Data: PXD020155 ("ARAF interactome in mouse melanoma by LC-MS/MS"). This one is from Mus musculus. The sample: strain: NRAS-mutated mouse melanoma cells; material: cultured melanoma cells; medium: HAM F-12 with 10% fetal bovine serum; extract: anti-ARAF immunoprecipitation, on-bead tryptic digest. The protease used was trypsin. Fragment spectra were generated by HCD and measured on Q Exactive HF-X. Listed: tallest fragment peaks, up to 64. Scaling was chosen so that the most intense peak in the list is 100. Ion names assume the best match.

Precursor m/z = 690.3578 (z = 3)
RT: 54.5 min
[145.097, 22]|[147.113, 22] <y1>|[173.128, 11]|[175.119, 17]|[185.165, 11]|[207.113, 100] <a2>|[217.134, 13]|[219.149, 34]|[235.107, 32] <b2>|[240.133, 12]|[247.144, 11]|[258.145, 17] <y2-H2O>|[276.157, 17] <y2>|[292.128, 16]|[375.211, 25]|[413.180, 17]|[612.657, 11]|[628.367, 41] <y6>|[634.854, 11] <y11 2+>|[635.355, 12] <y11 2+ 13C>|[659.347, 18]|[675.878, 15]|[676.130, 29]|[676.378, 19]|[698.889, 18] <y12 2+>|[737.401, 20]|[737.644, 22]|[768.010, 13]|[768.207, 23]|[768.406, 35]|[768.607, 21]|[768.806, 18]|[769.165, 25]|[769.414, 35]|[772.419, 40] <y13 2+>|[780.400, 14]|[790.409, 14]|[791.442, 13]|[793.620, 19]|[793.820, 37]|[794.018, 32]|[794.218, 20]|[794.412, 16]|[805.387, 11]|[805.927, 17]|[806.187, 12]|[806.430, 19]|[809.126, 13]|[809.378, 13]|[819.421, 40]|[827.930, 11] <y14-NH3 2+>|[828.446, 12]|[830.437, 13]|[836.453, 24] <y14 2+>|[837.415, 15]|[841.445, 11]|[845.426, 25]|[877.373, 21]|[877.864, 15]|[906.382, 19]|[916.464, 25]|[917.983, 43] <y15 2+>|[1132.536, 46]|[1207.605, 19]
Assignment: SFYQFQHYRAIPGVVEK (99%)
Modified residues: none
Formula: C98H141N25O25
Calculated monoisotopic mass: 2068.0530 Da
Matched intensity: 28%
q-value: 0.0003
Measured neutral mass: 2068.052 Da